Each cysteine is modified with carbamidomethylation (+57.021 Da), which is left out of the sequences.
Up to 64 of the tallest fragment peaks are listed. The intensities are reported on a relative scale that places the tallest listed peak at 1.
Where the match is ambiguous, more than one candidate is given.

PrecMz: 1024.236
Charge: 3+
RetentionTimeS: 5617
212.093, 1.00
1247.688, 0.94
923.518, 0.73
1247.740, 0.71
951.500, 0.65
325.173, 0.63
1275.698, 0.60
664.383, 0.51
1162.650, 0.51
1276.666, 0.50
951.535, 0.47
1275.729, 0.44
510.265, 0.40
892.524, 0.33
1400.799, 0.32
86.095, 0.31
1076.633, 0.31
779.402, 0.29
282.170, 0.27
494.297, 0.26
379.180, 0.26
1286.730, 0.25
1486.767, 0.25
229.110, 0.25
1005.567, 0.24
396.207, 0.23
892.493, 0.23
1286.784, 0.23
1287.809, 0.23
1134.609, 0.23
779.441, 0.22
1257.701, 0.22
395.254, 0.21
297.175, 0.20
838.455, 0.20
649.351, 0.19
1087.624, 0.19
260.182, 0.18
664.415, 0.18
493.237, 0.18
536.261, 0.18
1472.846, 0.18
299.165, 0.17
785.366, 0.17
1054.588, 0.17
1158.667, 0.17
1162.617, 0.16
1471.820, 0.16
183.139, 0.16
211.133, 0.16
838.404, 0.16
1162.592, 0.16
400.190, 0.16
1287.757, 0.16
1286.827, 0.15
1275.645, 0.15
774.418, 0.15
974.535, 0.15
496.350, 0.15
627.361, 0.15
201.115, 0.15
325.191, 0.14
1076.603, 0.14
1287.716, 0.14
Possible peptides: {"DLIERPNIPNIPNIANPIAIIDGISFIK": "90%"}
Elemental formula: C141H232N36O40; Monoisotopic mass: 3069.7227 Da; Bond coverage: 12 of 27; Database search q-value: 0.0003; Precursor neutral mass: 3069.686 Da; Residues the ladder does not order: D1-R5, P6-N7, P9-N10, P12-A15, P17-I18, A19-I20, G23-I24, S25-K28
Fragment annotation:
immonium L/I 86.095
internal PNI 325.191
y4 494.297
b5 627.361
y6 664.415
y7 779.441
b7 838.455
y8 892.524
b8 951.535
y10 1076.633
b10 1162.617
b11-18 1257.701
b11 1275.698
y12 1286.784
y13 1400.799

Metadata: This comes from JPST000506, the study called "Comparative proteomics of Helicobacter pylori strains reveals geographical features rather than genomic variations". Sample details: organism: Helicobacter pylori. The sample was digested using trypsin.